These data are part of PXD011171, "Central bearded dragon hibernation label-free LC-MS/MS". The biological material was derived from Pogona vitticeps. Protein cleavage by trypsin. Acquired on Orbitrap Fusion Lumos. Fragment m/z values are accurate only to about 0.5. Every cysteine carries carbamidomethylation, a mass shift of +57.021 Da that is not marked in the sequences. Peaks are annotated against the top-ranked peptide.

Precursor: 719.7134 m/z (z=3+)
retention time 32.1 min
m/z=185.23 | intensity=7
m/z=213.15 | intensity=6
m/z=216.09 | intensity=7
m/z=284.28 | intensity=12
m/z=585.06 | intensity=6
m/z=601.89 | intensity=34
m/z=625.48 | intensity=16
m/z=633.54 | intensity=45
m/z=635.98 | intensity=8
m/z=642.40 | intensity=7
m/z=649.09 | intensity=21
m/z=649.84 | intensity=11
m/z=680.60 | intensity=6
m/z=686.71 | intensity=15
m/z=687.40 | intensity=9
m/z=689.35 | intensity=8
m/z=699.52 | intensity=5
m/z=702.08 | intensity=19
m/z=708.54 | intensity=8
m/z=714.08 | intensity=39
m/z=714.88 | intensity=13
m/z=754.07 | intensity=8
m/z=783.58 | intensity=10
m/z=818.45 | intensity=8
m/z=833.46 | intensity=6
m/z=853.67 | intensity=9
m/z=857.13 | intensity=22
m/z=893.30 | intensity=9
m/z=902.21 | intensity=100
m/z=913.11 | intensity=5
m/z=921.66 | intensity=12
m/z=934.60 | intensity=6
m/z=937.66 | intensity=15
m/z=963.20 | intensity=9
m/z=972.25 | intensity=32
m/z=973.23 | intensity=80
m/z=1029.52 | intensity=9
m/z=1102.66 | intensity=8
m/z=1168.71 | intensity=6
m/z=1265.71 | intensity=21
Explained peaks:
* 1102.66 = y10
* 853.67 = y16(2+)
* 902.21 = y17(2+) +P
* 601.89 = y17(3+)
* 937.66 = y18(2+) +A
* 625.48 = y18(3+)
* 973.23 = y19(2+) +A
* 649.09 = y19(3+)
* 1029.52 = y20(2+) +L
* 686.71 = y20(3+)
* 213.15 = b2 +VL
* 284.28 = b3 +A
* 649.84 = b13(2+)
* 783.58 = b16-H2O(2+)
* 185.23 = a2
* 893.30 = y17-H2O(2+) or y17-NH3(2+)
* 714.08 = precursor-H2O(3+)
Proposed peptides:
1. VLAAPAEKSTSSRPTSQSPSR: good, 90%
Mods: none; Calculated mass: 2156.1186 Da; Precursor error: -0.1 ppm; Matched intensity: 59%; From protein: Junctophilin (JPH2, A0A6J0SFH7); Protein's organism: Pogona vitticeps